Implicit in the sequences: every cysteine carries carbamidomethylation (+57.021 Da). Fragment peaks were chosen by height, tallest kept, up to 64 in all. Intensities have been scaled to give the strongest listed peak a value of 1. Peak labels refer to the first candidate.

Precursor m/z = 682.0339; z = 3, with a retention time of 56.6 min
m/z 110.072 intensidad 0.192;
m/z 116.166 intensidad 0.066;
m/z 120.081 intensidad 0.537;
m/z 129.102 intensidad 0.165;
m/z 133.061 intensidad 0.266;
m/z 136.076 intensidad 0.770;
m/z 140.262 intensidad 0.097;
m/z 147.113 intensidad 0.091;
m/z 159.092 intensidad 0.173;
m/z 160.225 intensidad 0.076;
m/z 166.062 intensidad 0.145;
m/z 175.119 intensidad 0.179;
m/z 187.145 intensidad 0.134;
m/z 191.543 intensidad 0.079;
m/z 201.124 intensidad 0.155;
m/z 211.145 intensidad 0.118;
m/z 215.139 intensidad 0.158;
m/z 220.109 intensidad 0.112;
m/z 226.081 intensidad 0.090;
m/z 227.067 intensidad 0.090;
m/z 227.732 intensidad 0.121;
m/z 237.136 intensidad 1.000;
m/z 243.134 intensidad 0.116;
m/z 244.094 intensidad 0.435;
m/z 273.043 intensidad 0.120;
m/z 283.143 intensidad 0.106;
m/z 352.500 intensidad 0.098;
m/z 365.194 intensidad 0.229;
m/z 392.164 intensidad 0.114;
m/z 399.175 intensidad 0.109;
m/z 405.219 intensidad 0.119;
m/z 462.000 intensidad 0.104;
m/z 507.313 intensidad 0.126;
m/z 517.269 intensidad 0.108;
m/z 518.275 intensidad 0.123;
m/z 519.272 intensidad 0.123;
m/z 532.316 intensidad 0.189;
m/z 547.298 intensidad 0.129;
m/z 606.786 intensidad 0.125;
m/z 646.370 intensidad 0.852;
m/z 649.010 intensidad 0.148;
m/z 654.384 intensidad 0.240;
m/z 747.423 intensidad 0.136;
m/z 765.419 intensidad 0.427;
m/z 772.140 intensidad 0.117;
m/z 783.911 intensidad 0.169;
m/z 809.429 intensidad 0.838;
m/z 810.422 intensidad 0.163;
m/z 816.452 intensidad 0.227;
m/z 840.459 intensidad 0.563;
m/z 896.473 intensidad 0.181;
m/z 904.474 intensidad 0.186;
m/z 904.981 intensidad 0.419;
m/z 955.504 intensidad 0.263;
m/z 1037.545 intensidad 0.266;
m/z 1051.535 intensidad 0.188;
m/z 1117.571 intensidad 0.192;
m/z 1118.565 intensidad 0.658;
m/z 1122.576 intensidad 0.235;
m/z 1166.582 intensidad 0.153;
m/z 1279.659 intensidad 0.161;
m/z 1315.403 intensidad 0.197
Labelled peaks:
| m/z | ion |
|---|---|
| 147.113 | y1 |
| 532.316 | y5 |
| 646.370 | y6 |
| 809.429 | y7 |
| 405.219 | y7++ |
| 1037.545 | y9 |
| 519.272 | y9++ |
| 1166.582 | y10 |
| 1279.659 | y11 |
| 783.911 | y14++ |
| 840.459 | y15++ |
| 904.474 | y16++ |
| 649.010 | y17+++ |
| 237.136 | b2 |
| 365.194 | b3 |
| 765.419 | b7 |
| 1122.576 | b10 |
| 129.102 | y1-H2O |
| 547.298 | b5-H2O |
| 747.423 | b7-H2O |
| 187.145 | internal TL-CO |
| 201.124 | internal LS |
| 215.139 | internal TL |
| 243.134 | internal LE |
| 110.072 | imm(H) |
| 136.076 | imm(Y) |
Sequences that fit:
1. VHQLSVTLEDLYNGATRK, 0.99
PTMs: none | Precursor mass error: +2.4 ppm | Intensity explained: 54% | Bond coverage: 12 of 17 | From protein: DnaJ homolog subfamily A member 1 (DNAJA1, P31689) | Location: 108-125 | Organism: Homo sapiens | Neutral mass: 2043.080 Da | Order not shown by the fragments: S5-T7, G14-R17

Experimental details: Taxonomy: Homo sapiens. Fragmentation technique: HCD.